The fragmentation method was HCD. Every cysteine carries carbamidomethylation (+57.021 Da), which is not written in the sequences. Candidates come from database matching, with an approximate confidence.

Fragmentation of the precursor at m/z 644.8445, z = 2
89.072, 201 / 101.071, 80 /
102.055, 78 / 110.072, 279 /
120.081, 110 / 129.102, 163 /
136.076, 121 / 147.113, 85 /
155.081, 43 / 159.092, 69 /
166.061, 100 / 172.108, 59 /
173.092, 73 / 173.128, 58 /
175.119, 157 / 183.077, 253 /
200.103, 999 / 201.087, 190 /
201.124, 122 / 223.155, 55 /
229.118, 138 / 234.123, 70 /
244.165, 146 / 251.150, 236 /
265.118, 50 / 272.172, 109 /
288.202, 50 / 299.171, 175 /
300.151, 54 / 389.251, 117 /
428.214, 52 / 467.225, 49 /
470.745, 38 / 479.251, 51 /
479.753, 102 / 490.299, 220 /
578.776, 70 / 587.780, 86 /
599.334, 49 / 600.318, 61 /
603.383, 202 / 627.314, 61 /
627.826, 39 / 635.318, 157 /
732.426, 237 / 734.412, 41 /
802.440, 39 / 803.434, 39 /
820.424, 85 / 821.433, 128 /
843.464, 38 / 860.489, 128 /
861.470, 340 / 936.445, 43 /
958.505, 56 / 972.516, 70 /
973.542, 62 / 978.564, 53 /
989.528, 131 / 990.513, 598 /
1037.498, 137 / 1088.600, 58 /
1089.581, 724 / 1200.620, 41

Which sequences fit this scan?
{"AQVEQ[+0.9840]ELTTLR": "99%"}

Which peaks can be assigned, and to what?
200.103 -> b2 | 1089.581 -> y9 | 990.513 -> y8 | 861.470 -> y7 | 183.077 -> b2-NH3 | 732.426 -> y6 | 490.299 -> y4 | 603.383 -> y5 | 299.171 -> b3 | 175.119 -> y1 | 229.118 -> int(VE) | 201.124 -> int(VE-CO) | 389.251 -> y3 | 101.071 -> immonium Q | 102.055 -> immonium E | 600.318 -> y10-H2O++ | 172.108 -> a2 | 428.214 -> b4 | 288.202 -> y2 | 1200.620 -> y10-NH3 | 843.464 -> y7-H2O